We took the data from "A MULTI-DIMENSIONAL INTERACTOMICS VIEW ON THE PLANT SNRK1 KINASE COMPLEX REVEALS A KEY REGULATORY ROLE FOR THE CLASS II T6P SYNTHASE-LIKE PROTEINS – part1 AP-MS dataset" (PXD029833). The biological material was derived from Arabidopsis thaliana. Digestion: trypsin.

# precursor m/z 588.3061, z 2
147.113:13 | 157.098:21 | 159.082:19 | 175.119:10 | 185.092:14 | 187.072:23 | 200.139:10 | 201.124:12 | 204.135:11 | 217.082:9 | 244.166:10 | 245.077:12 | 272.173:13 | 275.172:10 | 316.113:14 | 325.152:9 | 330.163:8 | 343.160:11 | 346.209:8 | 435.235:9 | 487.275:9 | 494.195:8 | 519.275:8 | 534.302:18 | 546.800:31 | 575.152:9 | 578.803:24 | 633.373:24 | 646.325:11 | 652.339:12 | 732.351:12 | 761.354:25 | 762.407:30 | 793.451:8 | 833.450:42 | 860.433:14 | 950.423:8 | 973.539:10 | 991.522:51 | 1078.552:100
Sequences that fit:
  PSGTAEVVYPR (confident)
PTMs: none
Elemental formula: C52H82N14O17
Interpreted peaks:
147.113:13 "unknown" | 157.098:21 "a2+" | 159.082:19 "unknown" | 175.119:10 "y1+" | 185.092:14 "b2+" | 187.072:23 "unknown" | 200.139:10 "unknown" | 201.124:12 "unknown" | 204.135:11 "unknown" | 217.082:9 "unknown" | 244.166:10 "unknown" | 245.077:12 "unknown" | 272.173:13 "y2+" | 275.172:10 "unknown" | 316.113:14 "unknown" | 325.152:9 "b4-H2O+" | 330.163:8 "unknown" | 343.160:11 "b4+" | 346.209:8 "unknown" | 435.235:9 "y3+" | 487.275:9 "unknown" | 494.195:8 "unknown" | 519.275:8 "unknown" | 534.302:18 "y4+" | 546.800:31 "unknown" | 575.152:9 "unknown" | 578.803:24 "unknown" | 633.373:24 "y5+" | 646.325:11 "unknown" | 652.339:12 "unknown" | 732.351:12 "unknown" | 761.354:25 "unknown" | 762.407:30 "y6+" | 793.451:8 "unknown" | 833.450:42 "y7+" | 860.433:14 "unknown" | 950.423:8 "unknown" | 973.539:10 "unknown" | 991.522:51 "y9+" | 1078.552:100 "y10+"